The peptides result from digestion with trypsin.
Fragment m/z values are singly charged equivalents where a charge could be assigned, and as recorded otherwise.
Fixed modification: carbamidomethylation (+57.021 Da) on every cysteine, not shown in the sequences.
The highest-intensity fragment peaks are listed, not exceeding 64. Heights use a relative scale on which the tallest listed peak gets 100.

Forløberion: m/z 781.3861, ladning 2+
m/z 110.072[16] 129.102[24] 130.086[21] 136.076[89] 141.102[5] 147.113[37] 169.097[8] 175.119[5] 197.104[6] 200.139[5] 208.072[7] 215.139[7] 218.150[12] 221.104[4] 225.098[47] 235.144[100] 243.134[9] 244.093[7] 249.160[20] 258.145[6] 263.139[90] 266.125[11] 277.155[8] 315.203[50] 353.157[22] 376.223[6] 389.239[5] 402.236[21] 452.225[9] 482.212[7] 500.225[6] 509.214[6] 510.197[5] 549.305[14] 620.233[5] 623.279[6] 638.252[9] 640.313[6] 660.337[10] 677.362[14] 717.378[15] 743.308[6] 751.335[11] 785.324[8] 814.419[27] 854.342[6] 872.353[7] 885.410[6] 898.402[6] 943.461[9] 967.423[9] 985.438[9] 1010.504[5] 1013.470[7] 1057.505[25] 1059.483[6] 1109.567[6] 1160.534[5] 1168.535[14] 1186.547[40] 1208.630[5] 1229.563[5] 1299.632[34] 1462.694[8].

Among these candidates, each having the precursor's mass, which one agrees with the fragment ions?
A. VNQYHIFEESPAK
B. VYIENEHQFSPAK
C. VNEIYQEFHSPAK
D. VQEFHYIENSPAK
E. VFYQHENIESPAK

VYIENEHQFSPAK, labeled B.

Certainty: very high
Ions assigned:
mz,ion
110.072,H immonium
129.102,y1-H2O
130.086,y1-NH3
136.076,Y immonium
141.102,internal PA-CO
147.113,y1
169.097,internal PA
200.139,y2-H2O
215.139,internal IE-CO
218.150,y2
235.144,a2
243.134,internal IE
244.093,internal EN
249.160,internal YI-CO
263.139,b2
266.125,internal HQ
277.155,internal YI
315.203,y3
376.223,b3
402.236,y4
500.225,internal HQFS
509.214,internal NEHQ
510.197,internal ENEH
549.305,y5
660.337,y6-NH3
677.362,y6
814.419,y7
885.410,b7
943.461,y8
1013.470,b8
1057.505,y9
1160.534,b9
1168.535,y10-H2O
1186.547,y10
1229.563,b10-H2O
1299.632,y11
1462.694,y12